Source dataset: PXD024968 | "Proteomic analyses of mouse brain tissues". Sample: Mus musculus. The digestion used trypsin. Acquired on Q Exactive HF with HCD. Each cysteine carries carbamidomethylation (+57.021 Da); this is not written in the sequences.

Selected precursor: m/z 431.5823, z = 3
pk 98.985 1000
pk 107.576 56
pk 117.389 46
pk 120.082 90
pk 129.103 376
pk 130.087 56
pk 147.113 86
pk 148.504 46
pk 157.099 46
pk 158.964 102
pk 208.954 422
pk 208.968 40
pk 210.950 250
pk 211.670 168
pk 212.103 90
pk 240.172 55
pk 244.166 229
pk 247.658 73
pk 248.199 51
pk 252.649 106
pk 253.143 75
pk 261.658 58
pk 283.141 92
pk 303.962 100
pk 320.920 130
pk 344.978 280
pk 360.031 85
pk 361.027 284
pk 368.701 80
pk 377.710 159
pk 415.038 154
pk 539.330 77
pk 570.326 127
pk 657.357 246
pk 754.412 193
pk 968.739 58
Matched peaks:
147.113  y1
244.166  y2
570.326  y6
657.357  y7
754.412  y8
377.710  y8²⁺
129.103  b2²⁺
539.330  b5
130.087  y1-NH3
368.701  y8-H2O²⁺
240.172  b2-NH3
261.658  b5-NH3²⁺
283.141  int(PNA)
Call: KKPNAPSGPATPK (confidence 99%)
Species: Mus musculus